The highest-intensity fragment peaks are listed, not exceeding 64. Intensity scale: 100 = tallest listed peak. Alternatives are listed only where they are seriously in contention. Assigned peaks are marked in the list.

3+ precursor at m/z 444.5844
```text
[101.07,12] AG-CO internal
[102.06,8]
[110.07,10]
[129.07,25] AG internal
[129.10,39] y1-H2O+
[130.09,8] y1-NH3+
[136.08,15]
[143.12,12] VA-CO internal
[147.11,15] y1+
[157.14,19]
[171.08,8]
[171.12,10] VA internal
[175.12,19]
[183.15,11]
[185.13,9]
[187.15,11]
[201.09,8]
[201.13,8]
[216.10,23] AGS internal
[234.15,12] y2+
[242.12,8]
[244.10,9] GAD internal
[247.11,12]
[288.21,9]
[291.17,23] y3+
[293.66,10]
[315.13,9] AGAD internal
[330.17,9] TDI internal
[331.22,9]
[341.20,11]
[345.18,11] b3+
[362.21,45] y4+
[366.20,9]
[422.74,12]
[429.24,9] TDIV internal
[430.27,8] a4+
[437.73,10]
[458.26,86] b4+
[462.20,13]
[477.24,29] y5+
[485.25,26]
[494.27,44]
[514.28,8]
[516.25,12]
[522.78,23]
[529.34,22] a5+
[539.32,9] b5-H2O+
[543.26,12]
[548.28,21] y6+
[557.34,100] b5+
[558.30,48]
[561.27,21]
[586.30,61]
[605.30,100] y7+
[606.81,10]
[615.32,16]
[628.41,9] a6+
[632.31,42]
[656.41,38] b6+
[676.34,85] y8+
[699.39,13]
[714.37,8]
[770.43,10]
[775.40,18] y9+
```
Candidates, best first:
1) KTDIVVAGADAGSK (99%)
Molecular formula: C56H98N16O21 | Calculated monoisotopic mass: 1330.7092 Da | Explained intensity: 58% | Cleavages seen: 11 of 13 | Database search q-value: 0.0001 | Source protein: DNA ligase (ligA, A0A7Z8D0D8) | Precursor neutral mass: 1330.731 Da | Residues the ladder does not order: K1-D3

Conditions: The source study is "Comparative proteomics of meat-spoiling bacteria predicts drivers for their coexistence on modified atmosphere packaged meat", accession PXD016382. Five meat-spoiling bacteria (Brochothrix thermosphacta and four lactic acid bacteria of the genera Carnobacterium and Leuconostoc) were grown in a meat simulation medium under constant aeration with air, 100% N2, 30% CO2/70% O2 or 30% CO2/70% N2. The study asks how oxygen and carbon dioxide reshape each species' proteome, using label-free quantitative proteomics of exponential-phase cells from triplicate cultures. Conditions of this sample: material: bacterial cells; medium: meat simulation medium; time: exponential growth phase. For digestion, trypsin was used. Instrument: Q Exactive HF-X, HCD.